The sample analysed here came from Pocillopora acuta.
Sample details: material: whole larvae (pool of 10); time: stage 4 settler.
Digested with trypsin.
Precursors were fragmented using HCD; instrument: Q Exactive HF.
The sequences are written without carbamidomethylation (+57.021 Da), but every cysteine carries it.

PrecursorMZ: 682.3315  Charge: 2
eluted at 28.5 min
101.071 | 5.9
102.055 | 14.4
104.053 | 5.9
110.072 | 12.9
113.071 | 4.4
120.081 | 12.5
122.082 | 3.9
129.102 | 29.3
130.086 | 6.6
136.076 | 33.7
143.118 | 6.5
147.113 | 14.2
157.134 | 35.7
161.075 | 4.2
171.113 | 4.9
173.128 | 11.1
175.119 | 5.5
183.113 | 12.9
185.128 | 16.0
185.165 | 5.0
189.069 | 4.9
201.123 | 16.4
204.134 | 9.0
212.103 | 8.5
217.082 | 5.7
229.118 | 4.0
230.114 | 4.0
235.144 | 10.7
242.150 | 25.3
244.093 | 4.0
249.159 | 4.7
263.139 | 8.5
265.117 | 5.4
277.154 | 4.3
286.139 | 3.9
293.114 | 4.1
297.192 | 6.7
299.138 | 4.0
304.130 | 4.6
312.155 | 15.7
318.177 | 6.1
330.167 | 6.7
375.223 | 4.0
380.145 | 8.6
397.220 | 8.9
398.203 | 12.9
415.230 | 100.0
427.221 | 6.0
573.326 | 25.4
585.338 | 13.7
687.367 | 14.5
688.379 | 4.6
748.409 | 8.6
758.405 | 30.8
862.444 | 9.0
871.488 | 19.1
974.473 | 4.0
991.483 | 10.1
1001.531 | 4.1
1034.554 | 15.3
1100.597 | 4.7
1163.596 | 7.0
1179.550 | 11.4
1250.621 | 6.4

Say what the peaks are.
147.113 is y1 | 204.134 is y2 | 318.177 is y3 | 415.230 is y4 | 585.338 is y6 | 862.444 is y8 | 991.483 is y9 | 1179.550 is y11 | 185.128 is b2 | 242.150 is b3 | 129.102 is y1-H2O | 130.086 is y1-NH3 | 397.220 is y4-H2O | 398.203 is y4-NH3 | 157.134 is a2 | 143.118 is internal LG-CO | 161.075 is internal GM-CO | 171.113 is internal LG | 189.069 is internal GM | 212.103 is internal PN | 244.093 is internal EN | 102.055 is E immonium | 104.053 is M immonium | 136.076 is Y immonium

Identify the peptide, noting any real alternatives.
ALGMENYGIPNGK (90%)
Probable co-eluting peptide: LSEYLANPTLDK, charge 2, m/z 682.36; its peaks: 201.123 is b2 | 330.167 is b3 | 375.223 is y3 | 573.326 is y5 | 687.367 is y6 | 758.405 is y7 | 871.488 is y8 | 1034.554 is y9 | 1163.596 is y10 | 1250.621 is y11